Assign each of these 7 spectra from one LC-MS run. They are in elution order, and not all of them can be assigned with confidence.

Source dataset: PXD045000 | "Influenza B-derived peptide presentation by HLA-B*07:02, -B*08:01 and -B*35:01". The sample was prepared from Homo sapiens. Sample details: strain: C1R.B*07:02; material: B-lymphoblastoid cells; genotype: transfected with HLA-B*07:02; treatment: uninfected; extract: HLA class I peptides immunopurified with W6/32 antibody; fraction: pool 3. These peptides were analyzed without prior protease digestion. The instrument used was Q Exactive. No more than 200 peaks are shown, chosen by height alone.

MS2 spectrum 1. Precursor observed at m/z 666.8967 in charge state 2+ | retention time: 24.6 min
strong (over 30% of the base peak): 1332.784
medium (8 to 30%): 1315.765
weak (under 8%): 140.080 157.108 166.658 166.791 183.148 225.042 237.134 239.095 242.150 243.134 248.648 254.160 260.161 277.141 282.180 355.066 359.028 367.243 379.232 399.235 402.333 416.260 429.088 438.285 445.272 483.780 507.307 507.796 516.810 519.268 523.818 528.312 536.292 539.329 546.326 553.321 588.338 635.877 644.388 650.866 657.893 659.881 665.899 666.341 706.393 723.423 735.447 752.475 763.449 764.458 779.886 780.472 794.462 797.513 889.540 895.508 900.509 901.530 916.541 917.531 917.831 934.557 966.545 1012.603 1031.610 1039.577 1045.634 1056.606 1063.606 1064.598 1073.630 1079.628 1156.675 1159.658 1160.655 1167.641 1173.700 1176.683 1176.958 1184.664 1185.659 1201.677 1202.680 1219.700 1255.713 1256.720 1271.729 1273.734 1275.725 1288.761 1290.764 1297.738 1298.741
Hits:
1. RPIATAGLHRQL [90%]
Chemical formula: C58H101N21O15; Calculated mass: 1331.7786 Da; Mass error: +0.2 ppm
Annotation: 1332.784: parent+, 1176.683: y11+, 1073.630: b10+, 657.893: parent-H2O++, 1201.677: b11+, 1056.606: b10-NH3+, 1202.680: b11+ 13C, 1184.664: b11-NH3+, 917.531: b9+, 780.472: b8+, 966.545: y9+, 1159.658: y11-NH3+, 1173.700: a11+, 1079.628: y10+, 895.508: y8+, 1185.659: b11-NH3+ 13C, 723.423: y6+, 399.235: y3-NH3+, 794.462: y7+, 416.260: y3+, 752.475: a8+, 1045.634: a10+, 553.321: y4+, 536.292: y4-NH3+, 1160.655: y11-NH3+ 13C, 763.449: b8-NH3+, 254.160: b2+, 900.509: b9-NH3+, 260.161: y2+, 242.150: y2-H2O+, 243.134: y2-NH3+, 438.285: b4+, 889.540: a9+, 237.134: b2-NH3+, 528.312: b10-H2O++, 706.393: y6-NH3+, 483.780: y9++, 367.243: b3+, 539.329: b5+, 764.458: b8-NH3+ 13C

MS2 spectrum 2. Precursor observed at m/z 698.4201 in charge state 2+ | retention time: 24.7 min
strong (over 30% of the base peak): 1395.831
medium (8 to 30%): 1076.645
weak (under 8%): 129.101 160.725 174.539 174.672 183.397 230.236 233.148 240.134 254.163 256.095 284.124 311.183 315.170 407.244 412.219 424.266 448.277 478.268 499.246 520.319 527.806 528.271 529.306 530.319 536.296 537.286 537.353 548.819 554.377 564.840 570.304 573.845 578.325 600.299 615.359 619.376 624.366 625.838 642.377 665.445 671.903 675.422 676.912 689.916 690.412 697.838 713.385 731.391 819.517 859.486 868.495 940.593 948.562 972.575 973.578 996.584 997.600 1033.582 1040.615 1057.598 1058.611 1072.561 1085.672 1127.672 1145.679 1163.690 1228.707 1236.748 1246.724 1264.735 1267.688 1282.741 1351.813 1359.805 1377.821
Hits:
1. GPRILKPGEKSTL [90%]
Chemical formula: C62H110N18O18; Calculated mass: 1394.8245 Da; Mass error: +0.8 ppm; Protein: Adenomatous polyposis coli protein (APC, P25054)
Annotation: 1395.831: parent+, 1264.735: b12+, 665.445: b6+, 1163.690: b11+, 948.562: b9+, 731.391: y7+, 1246.724: b12-H2O+, 448.277: y4+, 537.353: b5+, 412.219: internal KPGE, 1145.679: b11-H2O+, 1236.748: a12+, 284.124: internal PGE, 311.183: b3+, 819.517: b8+, 859.486: y8+, 972.575: y9+, 520.319: b5-NH3+, 233.148: y2+, 713.385: y7-H2O+, 600.299: internal PGEKST, 424.266: b4+, 530.319: b10-NH3++, 407.244: b4-NH3+, 973.578: y9+ 13C

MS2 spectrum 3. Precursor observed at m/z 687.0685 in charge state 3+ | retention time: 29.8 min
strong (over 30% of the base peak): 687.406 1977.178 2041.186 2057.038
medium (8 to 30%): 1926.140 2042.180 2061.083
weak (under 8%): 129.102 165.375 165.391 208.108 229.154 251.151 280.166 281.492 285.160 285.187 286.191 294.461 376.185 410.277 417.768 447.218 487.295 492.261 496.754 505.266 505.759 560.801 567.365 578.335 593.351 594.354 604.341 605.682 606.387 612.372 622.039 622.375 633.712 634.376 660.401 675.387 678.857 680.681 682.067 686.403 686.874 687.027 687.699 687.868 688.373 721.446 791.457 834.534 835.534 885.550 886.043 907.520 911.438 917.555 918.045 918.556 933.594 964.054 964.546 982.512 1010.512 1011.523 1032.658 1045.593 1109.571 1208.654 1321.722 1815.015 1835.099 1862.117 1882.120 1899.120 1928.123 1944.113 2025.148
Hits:
1. QPVAQRM[Oxidation]TVVVLKARHLP [90%]
Chemical formula: C91H159N29O23S; Calculated mass: 2058.1884 Da; Mass error: -2.3 ppm; Protein: Synaptotagmin-11 (SYT11, Q9BT88)
Annotation: 1926.140: b17-H2O+, 721.446: y6+, 1944.113: b17+, 834.534: y7+, 933.594: y8+, 593.351: y5+, 917.555: y16++, 1010.512: b9-NH3+, 1109.571: b10-NH3+, 964.054: b17-NH3++, 911.438: b8-NH3+, 907.520: b16-NH3++, 1208.654: b11-NH3+, 505.266: b9-H2O++, 1032.658: y9+, 417.768: y7++, 1321.722: b12-NH3+, 208.108: b2-H2O+, 885.550: y16-CH4SO++, 835.534: y7+ 13C, 229.154: y2+, 505.759: b9-NH3++, 604.341: b11-H2O++, 1011.523: b9-NH3+ 13C, 594.354: y5+ 13C

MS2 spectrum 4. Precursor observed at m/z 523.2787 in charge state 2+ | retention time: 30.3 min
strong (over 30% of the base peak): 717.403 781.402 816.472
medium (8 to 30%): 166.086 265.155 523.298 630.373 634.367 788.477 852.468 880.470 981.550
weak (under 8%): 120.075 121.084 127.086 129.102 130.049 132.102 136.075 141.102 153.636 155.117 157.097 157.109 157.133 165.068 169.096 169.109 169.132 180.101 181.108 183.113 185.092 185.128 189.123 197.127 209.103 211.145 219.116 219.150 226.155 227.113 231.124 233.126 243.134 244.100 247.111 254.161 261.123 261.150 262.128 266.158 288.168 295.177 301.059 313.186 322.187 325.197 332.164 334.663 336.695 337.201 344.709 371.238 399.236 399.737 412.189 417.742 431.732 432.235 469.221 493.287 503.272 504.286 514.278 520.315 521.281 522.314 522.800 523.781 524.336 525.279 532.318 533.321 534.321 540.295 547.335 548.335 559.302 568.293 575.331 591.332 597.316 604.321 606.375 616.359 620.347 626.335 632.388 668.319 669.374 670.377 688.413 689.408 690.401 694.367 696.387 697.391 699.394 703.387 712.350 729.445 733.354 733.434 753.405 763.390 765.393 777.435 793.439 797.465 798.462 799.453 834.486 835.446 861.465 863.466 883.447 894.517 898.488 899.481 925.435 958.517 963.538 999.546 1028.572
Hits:
1. SPKHALM[Oxidation]VF [99%]
Chemical formula: C48H76N12O12S; Calculated mass: 1044.5426 Da; Mass error: +0.2 ppm; Protein: Sphingomyelin phosphodiesterase 4 (SMPD4, Q9NXE4)
Annotation: 717.403: b7-CH4SO+, 781.402: b7+, 816.472: b8-CH4SO+, 880.470: b8+, 634.367: b6+, 265.155: y2+, 166.086: y1+, 763.390: b7-H2O+, 694.367: internal PKHALM[Oxidation], 606.375: a6+, 521.281: b5+, 432.235: b4-H2O+, 157.097: a2+, 753.405: a7+, 861.465: y7+, 616.359: b6-H2O+, 185.092: b2+, 958.517: y8+, 894.517: y8-CH4SO+, 412.189: y3+, 669.374: y6-CH4SO+, 431.732: b8-H2O++, 469.221: internal HALM[Oxidation], 797.465: y7-CH4SO+, 313.186: b3+, 503.272: b5-H2O+, 337.201: internal KHA, 322.187: internal HAL, 525.279: y4+, 332.164: internal ALM[Oxidation], 547.335: internal PKHAL, 493.287: a5+, 514.278: parent-H2O++, 295.177: b3-H2O+, 670.377: y6-CH4SO+ 13C, 798.462: y7-CH4SO+ 13C, 548.335: internal PKHAL 13C, 266.158: y2+ 13C

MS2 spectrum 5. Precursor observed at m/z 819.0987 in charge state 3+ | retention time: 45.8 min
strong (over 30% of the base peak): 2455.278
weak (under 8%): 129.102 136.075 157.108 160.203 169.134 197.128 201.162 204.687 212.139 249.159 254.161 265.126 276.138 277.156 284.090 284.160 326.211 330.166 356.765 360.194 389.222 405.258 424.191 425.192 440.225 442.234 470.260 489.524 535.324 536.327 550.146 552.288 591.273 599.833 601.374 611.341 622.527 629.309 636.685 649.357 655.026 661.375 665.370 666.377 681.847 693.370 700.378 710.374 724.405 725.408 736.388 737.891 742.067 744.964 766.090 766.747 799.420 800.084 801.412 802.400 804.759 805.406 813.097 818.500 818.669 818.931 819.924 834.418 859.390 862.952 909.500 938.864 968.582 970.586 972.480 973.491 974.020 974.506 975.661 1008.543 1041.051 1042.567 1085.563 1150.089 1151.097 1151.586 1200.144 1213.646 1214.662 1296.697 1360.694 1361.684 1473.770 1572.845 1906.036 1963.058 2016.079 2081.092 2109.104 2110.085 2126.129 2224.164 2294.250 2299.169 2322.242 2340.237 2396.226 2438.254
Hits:
1. RPGEPQQLQVRFLRAEGYPVD [60%]
2. something unlisted [40%]
Annotation: 2455.278: parent+, 2322.242: b20+, 2109.104: b18-NH3+, 2299.169: y20+, 2016.079: y17+, 2126.129: b18+, 1906.036: b16+, 2294.250: a20+, 813.097: parent-H2O+++, 330.166: y3+, 1963.058: b17+, 440.225: b4+, 1150.089: y20++, 136.075: immonium Y, 1008.543: y17++, 710.374: b12-NH3++, 254.161: b2+

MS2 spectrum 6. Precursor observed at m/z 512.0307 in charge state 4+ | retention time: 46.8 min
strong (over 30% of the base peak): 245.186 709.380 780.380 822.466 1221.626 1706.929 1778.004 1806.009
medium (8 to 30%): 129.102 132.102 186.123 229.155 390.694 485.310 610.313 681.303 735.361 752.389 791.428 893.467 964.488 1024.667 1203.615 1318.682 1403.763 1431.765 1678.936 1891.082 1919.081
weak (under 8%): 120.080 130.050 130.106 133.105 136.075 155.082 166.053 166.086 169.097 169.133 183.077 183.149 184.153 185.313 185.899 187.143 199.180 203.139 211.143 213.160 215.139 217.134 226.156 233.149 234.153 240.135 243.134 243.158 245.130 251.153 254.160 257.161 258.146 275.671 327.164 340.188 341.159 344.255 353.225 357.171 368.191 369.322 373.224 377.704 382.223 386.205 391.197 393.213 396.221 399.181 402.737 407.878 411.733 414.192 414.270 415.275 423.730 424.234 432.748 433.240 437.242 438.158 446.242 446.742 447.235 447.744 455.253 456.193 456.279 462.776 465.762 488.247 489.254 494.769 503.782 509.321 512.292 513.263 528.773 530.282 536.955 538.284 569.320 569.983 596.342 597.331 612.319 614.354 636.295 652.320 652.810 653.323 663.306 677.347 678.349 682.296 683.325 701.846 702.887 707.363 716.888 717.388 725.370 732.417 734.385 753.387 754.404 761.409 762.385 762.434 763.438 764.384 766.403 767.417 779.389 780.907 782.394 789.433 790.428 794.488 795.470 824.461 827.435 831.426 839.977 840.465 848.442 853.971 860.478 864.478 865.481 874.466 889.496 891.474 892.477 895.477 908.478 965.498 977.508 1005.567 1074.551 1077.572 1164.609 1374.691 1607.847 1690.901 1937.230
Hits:
1. FPKDPEIHLSGPLEAGKPI [99%]
Chemical formula: C95H149N23O27; Calculated mass: 2044.0993 Da; Mass error: -2.8 ppm; Protein: Vascular cell adhesion protein 1 (VCAM1, P19320)
Annotation: 1221.626: b11+, 132.102: y1+, 1203.615: b11-H2O+, 229.155: y2+, 1431.765: b13+, 1403.763: a13+, 964.488: b8+, 1318.682: b12+, 485.310: y5+, 892.477: y17-NH3++, 1077.572: b9+, 414.270: y4+, 614.354: y6+, 596.342: y6-H2O+, 488.247: b4+, 257.161: internal AGK, 1164.609: b10+, 597.331: y6-NH3+, 965.498: b8+ 13C, 120.080: immonium F, 864.478: y9-NH3+, 827.435: b7+, 780.907: b14++, 489.254: b4+ 13C, 243.158: y5++, 245.130: b2+, 217.134: a2+, 432.748: y9-NH3++, 865.481: y9-NH3+ 13C, 340.188: internal PEI, 386.205: internal EAGK, 407.878: b11+++, 530.282: b9-H2O++, 211.143: y2-H2O+, 373.224: b3+, 240.135: internal LSG-H2O, 258.146: internal LSG, 415.275: y4+ 13C, 133.105: y1+ 13C

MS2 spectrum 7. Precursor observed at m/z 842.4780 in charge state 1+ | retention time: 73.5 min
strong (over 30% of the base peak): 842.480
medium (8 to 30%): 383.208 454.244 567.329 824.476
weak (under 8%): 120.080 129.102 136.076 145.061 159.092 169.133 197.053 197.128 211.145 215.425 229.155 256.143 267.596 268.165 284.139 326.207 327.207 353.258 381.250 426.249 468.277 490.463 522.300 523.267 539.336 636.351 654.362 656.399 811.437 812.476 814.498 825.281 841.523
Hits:
1. WPVALSGL [99%]
Chemical formula: C41H63N9O10; Calculated mass: 841.4698 Da; Mass error: +1.1 ppm; Protein: Probable ATP-dependent RNA helicase DDX5 (DDX5, P17844)
Annotation: 842.480: parent+, 454.244: b4+, 383.208: b3+, 567.329: b5+, 381.250: internal PVAL, 539.336: a5+, 656.399: y7+, 268.165: internal PVA, 654.362: b6+, 636.351: b6-H2O+, 426.249: a4+, 284.139: b2+, 159.092: immonium W, 197.128: internal PV, 169.133: internal PV-CO, 145.061: internal SG, 256.143: a2+